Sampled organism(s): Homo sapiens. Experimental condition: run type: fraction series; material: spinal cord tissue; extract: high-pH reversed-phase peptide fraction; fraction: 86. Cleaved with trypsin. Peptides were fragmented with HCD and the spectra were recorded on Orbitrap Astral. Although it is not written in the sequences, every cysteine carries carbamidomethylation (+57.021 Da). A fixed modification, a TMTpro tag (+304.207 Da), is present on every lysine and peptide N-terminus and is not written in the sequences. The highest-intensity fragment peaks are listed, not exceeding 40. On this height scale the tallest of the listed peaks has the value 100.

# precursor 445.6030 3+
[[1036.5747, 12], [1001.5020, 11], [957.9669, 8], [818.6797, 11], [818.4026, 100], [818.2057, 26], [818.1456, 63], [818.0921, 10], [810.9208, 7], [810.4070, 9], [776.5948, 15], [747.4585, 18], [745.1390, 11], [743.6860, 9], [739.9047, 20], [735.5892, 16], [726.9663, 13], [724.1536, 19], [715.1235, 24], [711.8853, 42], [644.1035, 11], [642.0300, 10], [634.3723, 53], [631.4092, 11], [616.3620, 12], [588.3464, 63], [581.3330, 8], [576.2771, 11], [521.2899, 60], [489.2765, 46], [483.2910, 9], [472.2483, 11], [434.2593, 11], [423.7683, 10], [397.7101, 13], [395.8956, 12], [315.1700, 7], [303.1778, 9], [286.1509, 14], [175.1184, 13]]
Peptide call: ESLLVSVQR
Probability: 0.99
Modified residues: only the fixed ones
Monoisotopic mass: 1333.7890 Da
Precursor mass error: -1.4 ppm
Explained intensity: 37%
Cleavages seen: 7 of 8
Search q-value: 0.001
From protein: Nuclear distribution protein nudE-like 1 (NDEL1, Q9GZM8)
Location: 161-169
Organism: Homo sapiens
Residues the ladder does not order: S6-V7
Interpreted peaks: 175.1184 y1, 286.1509 y2-NH3, 303.1778 y2, 434.2593 b1, 472.2483 y4-NH3, 489.2765 y4, 521.2899 b2, 588.3464 y5, 616.3620 b3-H2O, 634.3723 b3, 747.4585 b4